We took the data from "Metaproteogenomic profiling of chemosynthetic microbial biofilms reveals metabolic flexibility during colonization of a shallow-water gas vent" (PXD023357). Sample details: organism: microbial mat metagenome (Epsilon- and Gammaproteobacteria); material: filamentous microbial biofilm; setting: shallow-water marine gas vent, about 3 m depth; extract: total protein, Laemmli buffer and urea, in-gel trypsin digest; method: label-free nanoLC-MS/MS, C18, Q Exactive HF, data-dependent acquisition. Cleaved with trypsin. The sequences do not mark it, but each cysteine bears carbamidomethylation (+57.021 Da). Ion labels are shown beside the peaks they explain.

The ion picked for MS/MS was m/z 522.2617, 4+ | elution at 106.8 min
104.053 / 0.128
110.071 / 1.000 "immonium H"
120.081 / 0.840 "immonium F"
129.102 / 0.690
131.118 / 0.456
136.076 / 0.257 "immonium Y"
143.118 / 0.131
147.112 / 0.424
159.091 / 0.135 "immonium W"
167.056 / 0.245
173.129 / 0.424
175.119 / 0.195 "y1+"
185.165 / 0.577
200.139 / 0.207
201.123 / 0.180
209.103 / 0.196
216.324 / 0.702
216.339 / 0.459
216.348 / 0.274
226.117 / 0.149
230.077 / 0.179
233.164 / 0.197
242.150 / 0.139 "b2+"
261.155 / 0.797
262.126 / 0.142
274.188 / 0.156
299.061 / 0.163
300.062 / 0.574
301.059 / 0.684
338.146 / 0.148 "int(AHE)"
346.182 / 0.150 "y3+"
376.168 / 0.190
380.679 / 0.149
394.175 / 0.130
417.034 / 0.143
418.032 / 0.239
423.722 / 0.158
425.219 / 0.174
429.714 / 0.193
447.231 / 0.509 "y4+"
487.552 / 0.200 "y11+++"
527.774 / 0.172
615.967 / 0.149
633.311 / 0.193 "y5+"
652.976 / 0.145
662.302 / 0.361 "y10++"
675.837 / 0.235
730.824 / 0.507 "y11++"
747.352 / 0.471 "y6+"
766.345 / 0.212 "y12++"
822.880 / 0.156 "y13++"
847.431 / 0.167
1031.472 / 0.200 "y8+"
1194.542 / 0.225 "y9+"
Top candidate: IQSIIAHEYFHNWTGNR (confidence 0.99)
Error: -0.2 ppm; Matched intensity: 36%; Cleavages seen: 12 of 16; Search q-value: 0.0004; Residues the ladder does not order: I1-Q2, S3-I4, F10-H11, G15-N16